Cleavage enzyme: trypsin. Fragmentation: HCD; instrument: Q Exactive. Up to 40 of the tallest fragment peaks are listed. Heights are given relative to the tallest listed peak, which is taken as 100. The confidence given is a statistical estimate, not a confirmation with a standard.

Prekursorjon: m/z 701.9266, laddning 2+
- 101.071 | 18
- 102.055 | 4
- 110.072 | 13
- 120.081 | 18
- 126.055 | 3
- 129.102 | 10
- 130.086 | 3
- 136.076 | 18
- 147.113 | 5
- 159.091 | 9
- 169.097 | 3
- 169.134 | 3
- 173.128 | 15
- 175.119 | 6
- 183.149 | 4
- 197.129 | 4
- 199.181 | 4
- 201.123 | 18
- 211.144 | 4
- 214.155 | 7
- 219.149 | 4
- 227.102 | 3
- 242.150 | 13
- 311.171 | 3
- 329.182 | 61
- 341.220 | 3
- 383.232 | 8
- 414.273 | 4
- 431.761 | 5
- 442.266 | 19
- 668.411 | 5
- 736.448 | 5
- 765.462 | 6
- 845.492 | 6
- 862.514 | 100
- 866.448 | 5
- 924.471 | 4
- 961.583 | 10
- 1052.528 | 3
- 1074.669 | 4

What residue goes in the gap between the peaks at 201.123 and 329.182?
The peaks are 128.059 apart, matching glutamine (Q) with residue mass 128.059.

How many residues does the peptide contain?
Residues: 13.

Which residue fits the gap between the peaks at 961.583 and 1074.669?
The two peaks differ by 113.086; this matches leucine or isoleucine (L/I), residue mass 113.084.

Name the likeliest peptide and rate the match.
SIQIVPPPPVSLR
Assignment confidence: 0.99
Alternative assignments: none found

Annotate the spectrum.
175.119  y1 +R
668.411  y6
765.462  y7 +P
383.232  y7(2+)
862.514  y8 +P
431.761  y8(2+)
961.583  y9 +V
1074.669  y10 +I
201.123  b2 +SI
329.182  b3 +Q
442.266  b4 +I
845.492  y8-NH3
311.171  b3-H2O
173.128  a2
414.273  a4
169.134  internal VP-CO
197.129  internal VP
214.155  internal IQ-CO
242.150  internal IQ
341.220  internal QIV
101.071  Q immonium

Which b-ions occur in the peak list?
b2, b3 and b4.

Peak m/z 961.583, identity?
What appears at m/z 961.583 is y9, namely the last 9 residues (VPPPPVSLR), charge 1+.

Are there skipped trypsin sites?
Missed cleavages: none.

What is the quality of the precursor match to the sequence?
The calculated m/z is 701.9245, so the error is +3.0 ppm.